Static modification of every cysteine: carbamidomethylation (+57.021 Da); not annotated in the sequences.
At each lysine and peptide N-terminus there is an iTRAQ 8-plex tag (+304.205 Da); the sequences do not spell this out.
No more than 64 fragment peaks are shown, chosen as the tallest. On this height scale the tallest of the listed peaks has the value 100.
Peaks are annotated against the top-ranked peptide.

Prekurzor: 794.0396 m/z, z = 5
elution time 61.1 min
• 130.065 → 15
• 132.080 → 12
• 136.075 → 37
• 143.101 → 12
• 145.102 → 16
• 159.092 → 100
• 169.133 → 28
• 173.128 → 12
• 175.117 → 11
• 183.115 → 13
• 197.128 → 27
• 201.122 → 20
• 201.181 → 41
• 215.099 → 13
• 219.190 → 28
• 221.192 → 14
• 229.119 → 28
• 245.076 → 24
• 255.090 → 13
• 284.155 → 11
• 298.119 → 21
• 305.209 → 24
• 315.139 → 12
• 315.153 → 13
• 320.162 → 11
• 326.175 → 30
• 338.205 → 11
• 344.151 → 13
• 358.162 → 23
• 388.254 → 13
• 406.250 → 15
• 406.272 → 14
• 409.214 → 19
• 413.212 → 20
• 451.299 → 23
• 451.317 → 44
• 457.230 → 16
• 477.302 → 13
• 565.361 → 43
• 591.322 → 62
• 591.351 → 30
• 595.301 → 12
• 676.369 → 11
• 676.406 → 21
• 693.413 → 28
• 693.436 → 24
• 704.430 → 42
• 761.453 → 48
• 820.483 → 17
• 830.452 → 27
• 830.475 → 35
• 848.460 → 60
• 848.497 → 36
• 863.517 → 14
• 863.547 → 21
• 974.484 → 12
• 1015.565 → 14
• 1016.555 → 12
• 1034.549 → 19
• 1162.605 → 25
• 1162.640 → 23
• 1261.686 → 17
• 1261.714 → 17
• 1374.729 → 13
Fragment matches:
y1 +K 451.317
y2 +N 565.361
y3 +Q 693.413
y5 +AV 863.517
b2 +TA 477.302
b3 +N 591.351
b4 +L 704.430
b5 +G 761.453
b7 +SW 1034.549
b8 +Q 1162.605
b9 +V 1261.686
y3-17 676.406
b6-18 830.475
b7-18 1016.555
internal VGY 320.162
internal DEL 358.162
internal AVQN 413.212
internal VDEL 457.230
imm. Y 136.075
imm. W 159.092
Best candidate: TANLGSWQVISPVETVGYVEVVDELLAVQNK
Probability: 0.90
Modifications: only the fixed ones | Elemental formula: C165[13C]14H289N43[15N]2O55 | Explained intensity: 40% | Cleavages seen: 11 of 30 | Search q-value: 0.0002 | Protein: Uncharacterized protein (Ahy_B03g062802, A0A444ZVR5)

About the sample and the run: Sample species: Arachis hypogaea. Enzyme used for proteolysis: trypsin. Instrument for these spectra: TripleTOF 5600.